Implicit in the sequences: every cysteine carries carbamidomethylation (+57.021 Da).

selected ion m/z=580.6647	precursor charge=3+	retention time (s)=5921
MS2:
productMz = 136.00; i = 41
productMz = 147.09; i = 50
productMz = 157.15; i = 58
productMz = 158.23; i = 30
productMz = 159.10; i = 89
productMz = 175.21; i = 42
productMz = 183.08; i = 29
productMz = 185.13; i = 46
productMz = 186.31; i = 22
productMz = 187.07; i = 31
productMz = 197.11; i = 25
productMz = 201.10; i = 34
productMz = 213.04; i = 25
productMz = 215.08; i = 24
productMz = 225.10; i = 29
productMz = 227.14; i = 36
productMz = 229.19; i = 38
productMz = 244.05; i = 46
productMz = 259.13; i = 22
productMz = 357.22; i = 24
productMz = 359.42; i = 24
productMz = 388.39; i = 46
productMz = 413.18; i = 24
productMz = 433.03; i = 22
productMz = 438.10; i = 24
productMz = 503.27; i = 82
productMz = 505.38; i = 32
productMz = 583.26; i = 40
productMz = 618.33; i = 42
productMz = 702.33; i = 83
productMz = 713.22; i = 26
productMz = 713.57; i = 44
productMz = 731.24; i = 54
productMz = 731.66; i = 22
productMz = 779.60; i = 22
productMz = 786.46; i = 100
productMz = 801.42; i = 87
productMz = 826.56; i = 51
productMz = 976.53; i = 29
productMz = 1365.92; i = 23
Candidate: DLKLENILVAQDGALK
Reliability: 99%
Calculated mass: 1738.9829 Da
Precursor mass error: -6.1 ppm
Share of listed intensity explained: 33%
Bond coverage: 9 of 15
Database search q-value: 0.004
Species: Prymnesium parvum
Precursor neutral mass: 1738.972 Da
Order not shown by the fragments: D1-L2, L4-N6, A10-Q11, G13-L15
Annotation: y1 147.09; a2 201.10; b2 229.19; b3 357.22; y4 388.39; y5 503.27; y7 702.33; b6 713.57; y8 801.42; b7 826.56

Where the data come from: Sample: Prymnesium parvum. Experimental condition: strain: 12B1; material: lyophilized cell pellet; extract: tryptic peptides (urea/SDS lysate). Protease for the digest: trypsin. Precursors were fragmented using HCD; instrument: Orbitrap Fusion. Low-resolution MS/MS; allow 0.5 m/z on fragment masses.